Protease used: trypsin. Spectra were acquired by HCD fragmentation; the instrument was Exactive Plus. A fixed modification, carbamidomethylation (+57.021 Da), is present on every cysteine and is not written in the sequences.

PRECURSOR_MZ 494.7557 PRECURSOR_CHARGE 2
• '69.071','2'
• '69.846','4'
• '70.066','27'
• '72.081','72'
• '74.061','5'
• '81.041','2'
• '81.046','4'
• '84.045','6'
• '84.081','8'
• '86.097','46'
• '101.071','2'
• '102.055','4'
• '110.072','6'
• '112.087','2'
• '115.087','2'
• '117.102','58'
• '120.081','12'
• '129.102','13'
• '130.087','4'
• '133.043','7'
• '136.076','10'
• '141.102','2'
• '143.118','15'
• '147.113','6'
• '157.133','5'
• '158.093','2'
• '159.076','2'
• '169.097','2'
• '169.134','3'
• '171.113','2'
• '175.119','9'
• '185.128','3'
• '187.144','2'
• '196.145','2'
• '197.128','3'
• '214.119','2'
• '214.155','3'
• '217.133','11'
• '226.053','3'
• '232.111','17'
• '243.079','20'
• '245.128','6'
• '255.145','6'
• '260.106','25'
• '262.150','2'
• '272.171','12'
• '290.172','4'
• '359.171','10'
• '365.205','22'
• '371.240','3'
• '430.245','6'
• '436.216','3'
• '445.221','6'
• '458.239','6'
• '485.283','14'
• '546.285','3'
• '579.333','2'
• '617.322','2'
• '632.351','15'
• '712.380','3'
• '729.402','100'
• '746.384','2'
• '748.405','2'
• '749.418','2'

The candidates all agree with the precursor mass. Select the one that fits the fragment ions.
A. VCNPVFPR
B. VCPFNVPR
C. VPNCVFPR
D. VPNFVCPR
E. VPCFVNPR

Option B, VCPFNVPR. Matching b and y ions: 6 for A, 9 for B, 4 for C, 5 for D and 6 for E.

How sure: 0.99
Matched peaks: y1 at 175.119, y2 at 272.171, y3 at 371.240, y4 at 485.283, y5 at 632.351, y6 at 729.402, y6++ at 365.205, y7++ at 445.221, b2 at 260.106, y1-NH3 at 158.093, y2-NH3 at 255.145, y6-NH3 at 712.380, a2 at 232.111, internal-VP-CO at 169.134, internal-VP at 197.128, internal-NV at 214.119, internal-PF-CO at 217.133, internal-PF at 245.128, internal-PFN at 359.171, internal-PFNV at 458.239, immonium P at 70.066, immonium V at 72.081, immonium R-NH3 at 112.087, immonium F at 120.081, immonium C(cam) at 133.043